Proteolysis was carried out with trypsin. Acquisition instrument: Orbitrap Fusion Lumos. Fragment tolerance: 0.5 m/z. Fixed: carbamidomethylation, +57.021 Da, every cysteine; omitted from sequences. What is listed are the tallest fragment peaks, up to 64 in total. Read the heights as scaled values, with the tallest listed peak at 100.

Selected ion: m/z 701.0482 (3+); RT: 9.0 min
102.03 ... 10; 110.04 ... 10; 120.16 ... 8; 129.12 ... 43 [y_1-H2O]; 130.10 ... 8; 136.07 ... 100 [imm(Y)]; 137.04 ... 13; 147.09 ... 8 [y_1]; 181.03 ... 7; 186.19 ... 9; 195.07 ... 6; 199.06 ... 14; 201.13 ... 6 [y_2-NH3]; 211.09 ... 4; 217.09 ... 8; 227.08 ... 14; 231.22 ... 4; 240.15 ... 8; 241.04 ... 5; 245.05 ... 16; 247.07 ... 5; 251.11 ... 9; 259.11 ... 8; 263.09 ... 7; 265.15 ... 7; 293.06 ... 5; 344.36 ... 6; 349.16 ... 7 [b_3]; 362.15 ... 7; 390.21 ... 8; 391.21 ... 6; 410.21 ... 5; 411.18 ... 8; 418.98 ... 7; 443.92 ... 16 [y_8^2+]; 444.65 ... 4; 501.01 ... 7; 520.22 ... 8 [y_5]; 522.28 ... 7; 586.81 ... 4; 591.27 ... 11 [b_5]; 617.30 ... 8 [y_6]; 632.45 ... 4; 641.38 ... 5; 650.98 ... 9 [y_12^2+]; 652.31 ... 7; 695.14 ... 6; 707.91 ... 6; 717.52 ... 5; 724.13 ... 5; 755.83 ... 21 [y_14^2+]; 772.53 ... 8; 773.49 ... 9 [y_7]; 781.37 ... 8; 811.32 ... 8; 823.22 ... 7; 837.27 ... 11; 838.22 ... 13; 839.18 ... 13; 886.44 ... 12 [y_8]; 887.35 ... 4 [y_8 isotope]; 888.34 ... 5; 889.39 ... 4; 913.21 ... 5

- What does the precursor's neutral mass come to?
  Mass (neutral) 2100.123 Da, computed as (m/z − 1.00728) × 3.

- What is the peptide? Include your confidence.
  {"YGKLEPLAEVDLRPQSSAK": "firm"}

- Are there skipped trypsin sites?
  1 in total, after K3.

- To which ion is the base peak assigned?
  The peak at m/z 136.07 is assigned to imm(Y), which represents the immonium ion of tyrosine.

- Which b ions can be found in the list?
  b3 and b5.